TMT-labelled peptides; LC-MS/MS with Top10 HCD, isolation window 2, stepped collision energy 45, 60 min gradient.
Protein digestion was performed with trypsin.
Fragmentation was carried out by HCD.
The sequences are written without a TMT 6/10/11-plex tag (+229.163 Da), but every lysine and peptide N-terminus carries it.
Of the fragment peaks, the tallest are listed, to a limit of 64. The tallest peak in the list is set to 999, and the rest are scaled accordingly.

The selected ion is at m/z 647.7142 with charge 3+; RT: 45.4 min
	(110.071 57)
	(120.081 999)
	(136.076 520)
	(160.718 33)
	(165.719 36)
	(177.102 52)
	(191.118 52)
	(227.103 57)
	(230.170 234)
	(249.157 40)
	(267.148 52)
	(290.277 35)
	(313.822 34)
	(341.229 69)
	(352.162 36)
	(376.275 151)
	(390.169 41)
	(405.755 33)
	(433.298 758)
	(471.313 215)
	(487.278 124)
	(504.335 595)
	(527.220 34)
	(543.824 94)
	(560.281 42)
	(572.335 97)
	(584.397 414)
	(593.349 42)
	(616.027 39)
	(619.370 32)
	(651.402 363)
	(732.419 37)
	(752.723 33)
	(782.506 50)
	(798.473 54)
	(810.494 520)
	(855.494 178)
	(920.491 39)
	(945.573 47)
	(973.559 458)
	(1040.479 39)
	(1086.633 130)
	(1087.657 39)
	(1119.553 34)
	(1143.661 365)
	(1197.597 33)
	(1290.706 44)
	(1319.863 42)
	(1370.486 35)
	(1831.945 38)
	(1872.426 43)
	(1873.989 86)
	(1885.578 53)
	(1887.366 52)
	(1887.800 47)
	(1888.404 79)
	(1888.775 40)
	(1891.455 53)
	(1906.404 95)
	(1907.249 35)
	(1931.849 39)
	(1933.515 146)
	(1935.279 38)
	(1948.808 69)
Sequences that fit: {"IQLPEYLGFFAGK": "99%"}
Mods: only the fixed ones; Precursor error: +1.6 ppm; Share of listed intensity explained: 71%; Backbone bonds with an ion: 10 of 12; Order taken from the database: I1-Q2, P4-E5
Assigned peaks: 120.081 [Imm-F]; 136.076 [Imm-Y]; 227.103 [PE internal]; 230.170 [cleaved tag]; 376.275 [y1]; 390.169 [PEY internal]; 433.298 [y2]; 471.313 [b2]; 504.335 [y3]; 584.397 [b3]; 651.402 [y4]; 798.473 [y5]; 810.494 [b5]; 855.494 [y6]; 973.559 [b6]; 1086.633 [b7]; 1143.661 [b8]